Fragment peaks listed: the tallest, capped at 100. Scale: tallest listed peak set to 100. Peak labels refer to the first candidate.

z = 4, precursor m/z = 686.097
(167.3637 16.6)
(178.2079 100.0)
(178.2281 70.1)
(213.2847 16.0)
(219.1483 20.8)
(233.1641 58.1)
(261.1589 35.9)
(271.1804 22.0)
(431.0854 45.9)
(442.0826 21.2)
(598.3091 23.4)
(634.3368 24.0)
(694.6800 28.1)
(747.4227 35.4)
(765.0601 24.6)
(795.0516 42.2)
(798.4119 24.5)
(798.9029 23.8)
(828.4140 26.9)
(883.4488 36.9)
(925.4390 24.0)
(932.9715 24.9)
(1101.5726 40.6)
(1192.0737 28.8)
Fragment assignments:
a2: 233.1641
y9: 1101.5726
y14 2+: 883.4488
b2: 261.1589
y6: 747.4227
y15 2+: 932.9715
y12 2+: 798.4119
b15-NH3 2+: 925.4390
y5: 634.3368
y2-NH3: 271.1804
Call: IFVNGC[Carbamidomethyl]WVGIHK[GG]DPEQLMNTLR
Conf.: 90%
Modified residues: carbamidomethylation on C6 and a diglycine remnant of ubiquitin on K12
Monoisotopic mass: 2740.3578 Da
Explained intensity: 40%
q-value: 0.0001
Protein match: DNA-directed RNA polymerase II subunit RPB2 (POLR2B, P30876)
Residues: 567-588
Precursor neutral mass: 2740.359 Da
Residues whose order the peaks leave open: I1-F2, V3-W7, G9-I10, H11-D13, P14-Q16, M18-R22

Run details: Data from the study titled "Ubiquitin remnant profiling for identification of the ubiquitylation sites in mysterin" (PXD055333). The sample derives from Homo sapiens. Conditions of this sample: strain: HEK293T; material: cells; genotype: mysterin RING finger and ATPase mutant (H4014N/K2426A/K2775A) overexpression; extract: K-ε-GG ubiquitin remnant peptide enrichment. The protease used was trypsin. Instrument = Orbitrap Fusion Lumos; fragmentation = HCD.